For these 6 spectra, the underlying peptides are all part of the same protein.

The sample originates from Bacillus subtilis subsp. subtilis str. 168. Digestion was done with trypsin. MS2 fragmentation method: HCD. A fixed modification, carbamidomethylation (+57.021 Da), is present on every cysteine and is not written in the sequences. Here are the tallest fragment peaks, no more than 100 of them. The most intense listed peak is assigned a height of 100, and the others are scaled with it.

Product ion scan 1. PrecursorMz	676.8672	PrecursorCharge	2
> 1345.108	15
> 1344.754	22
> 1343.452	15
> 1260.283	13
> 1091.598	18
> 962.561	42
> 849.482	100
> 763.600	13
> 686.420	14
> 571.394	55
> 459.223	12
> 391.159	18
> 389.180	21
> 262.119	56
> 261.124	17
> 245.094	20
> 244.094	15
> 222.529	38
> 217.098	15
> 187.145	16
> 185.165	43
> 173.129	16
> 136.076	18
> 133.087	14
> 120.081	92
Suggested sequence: FNEIYDLLAVR (prob. 99%)
Identified fragments: 571.394 -> y5, 686.420 -> y6, 849.482 -> y7, 962.561 -> y8, 1091.598 -> y9, 262.119 -> b2, 391.159 -> b3, 245.094 -> b2-NH3, 244.094 -> internal-NE, 120.081 -> imm. F, 136.076 -> imm. Y

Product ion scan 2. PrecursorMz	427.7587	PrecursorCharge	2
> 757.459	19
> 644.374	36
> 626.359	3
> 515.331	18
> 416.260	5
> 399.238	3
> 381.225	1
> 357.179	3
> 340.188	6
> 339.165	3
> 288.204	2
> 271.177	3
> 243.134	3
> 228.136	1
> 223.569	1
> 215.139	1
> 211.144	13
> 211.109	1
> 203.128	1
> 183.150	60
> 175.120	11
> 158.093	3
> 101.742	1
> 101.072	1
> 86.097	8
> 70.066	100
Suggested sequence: PLEVQIR (prob. 99%)
Identified fragments: 175.120 -> y1, 288.204 -> y2, 416.260 -> y3, 515.331 -> y4, 644.374 -> y5, 757.459 -> y6, 211.144 -> b2, 340.188 -> b3, 158.093 -> y1-NH3, 271.177 -> y2-NH3, 399.238 -> y3-NH3, 626.359 -> y5-H2O, 183.150 -> a2, 215.139 -> internal-LE-CO, 228.136 -> internal-VQ, 243.134 -> internal-LE, 339.165 -> internal-EVQ-H2O, 357.179 -> internal-EVQ, 70.066 -> imm. P, 86.097 -> imm. L/I, 101.072 -> imm. Q

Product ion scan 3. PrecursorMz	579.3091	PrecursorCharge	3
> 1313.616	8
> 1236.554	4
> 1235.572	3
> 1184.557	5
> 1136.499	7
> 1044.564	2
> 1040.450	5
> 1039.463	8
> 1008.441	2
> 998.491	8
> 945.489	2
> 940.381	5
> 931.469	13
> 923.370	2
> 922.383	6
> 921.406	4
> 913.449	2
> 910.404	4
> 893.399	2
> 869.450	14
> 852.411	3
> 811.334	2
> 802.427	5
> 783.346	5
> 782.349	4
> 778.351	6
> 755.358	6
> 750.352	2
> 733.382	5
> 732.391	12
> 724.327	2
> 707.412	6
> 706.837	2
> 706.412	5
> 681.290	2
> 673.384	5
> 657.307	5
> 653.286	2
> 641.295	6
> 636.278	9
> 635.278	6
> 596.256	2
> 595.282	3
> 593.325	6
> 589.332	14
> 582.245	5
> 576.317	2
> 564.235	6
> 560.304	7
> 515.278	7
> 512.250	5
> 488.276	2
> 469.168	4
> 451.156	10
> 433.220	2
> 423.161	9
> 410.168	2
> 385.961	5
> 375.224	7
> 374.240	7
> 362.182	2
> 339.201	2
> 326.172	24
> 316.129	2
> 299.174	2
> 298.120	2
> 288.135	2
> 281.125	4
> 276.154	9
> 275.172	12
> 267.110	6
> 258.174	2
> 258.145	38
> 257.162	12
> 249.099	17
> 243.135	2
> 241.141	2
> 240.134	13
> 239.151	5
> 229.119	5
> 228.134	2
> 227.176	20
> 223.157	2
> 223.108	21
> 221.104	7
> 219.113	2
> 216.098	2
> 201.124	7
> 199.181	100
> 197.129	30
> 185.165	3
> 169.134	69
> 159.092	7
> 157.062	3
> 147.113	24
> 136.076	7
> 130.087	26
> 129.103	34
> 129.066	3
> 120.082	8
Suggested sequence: LIPVEWEHE[Methyl]SQVQK (prob. 90%)
Identified fragments: 147.113 -> y1, 275.172 -> y2, 374.240 -> y3, 589.332 -> y5, 732.391 -> y6, 869.450 -> y7, 998.491 -> y8, 1313.616 -> y10, 657.307 -> y10^2+, 227.176 -> b2, 129.103 -> y1-H2O, 130.087 -> y1-NH3, 257.162 -> y2-H2O, 258.145 -> y2-NH3, 199.181 -> a2, 326.172 -> internal-PVE, 410.168 -> internal-EHE[Methyl], 512.250 -> internal-PVEW, 641.295 -> internal-PVEWE, 778.351 -> internal-PVEWEH, 159.092 -> imm. W

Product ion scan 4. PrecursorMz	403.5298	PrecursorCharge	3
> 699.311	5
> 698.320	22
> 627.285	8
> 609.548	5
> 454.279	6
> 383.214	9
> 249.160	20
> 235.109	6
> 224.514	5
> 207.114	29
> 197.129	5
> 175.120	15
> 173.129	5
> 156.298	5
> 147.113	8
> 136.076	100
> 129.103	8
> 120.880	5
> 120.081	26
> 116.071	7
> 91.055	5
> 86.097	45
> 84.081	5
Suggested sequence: AYLYAEDAHR (prob. 99%)
Identified fragments: 175.120 -> y1, 383.214 -> y3, 627.285 -> y5, 698.320 -> y6, 235.109 -> b2, 207.114 -> a2, 86.097 -> imm. L/I, 136.076 -> imm. Y

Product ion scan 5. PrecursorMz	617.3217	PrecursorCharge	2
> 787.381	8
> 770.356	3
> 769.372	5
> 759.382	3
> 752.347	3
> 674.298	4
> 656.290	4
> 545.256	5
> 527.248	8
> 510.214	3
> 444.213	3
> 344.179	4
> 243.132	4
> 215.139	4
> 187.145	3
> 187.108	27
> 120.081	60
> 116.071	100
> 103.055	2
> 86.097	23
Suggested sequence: ISNETLEIFAP (prob. 98%)
Identified fragments: 116.071 -> y1, 187.108 -> y2, 444.213 -> b4, 545.256 -> b5, 787.381 -> b7, 527.248 -> b5-H2O, 769.372 -> b7-H2O, 770.356 -> b7-NH3, 187.145 -> internal-TL-CO, 215.139 -> internal-TL, 243.132 -> internal-LE, 86.097 -> imm. L/I, 120.081 -> imm. F

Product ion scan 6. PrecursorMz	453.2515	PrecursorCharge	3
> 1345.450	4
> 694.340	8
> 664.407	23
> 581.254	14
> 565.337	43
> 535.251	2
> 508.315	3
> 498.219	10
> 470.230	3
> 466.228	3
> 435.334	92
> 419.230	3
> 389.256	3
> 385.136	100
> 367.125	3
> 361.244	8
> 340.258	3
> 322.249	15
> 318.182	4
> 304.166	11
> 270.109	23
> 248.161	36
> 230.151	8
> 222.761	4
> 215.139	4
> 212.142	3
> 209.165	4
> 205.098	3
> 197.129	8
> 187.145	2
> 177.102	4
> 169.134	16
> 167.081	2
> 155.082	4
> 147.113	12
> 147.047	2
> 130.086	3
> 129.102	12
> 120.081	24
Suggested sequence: PVPGDDIVGFITK (prob. 99%)
Identified fragments: 147.113 -> y1, 248.161 -> y2, 361.244 -> y3, 508.315 -> y4, 565.337 -> y5, 664.407 -> y6, 197.129 -> b2, 466.228 -> b5, 581.254 -> b6, 694.340 -> b7, 129.102 -> y1-H2O, 130.086 -> y1-NH3, 230.151 -> y2-H2O, 169.134 -> a2, 270.109 -> internal-PGD, 304.166 -> internal-VGF, 318.182 -> internal-GFI, 385.136 -> internal-PGDD, 419.230 -> internal-GFIT, 498.219 -> internal-PGDDI, 120.081 -> imm. F

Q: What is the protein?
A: GTP pyrophosphokinase (relA, O54408).

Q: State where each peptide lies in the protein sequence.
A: AYLYAEDAHR (31-40), ISNETLEIFAP (163-173), FNEIYDLLAVR (259-269), PLEVQIR (322-328), PVPGDDIVGFITK (605-617), LIPVEWEHESQVQK (640-653).

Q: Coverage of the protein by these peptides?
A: Covered: 66 of 734 residues = 9%.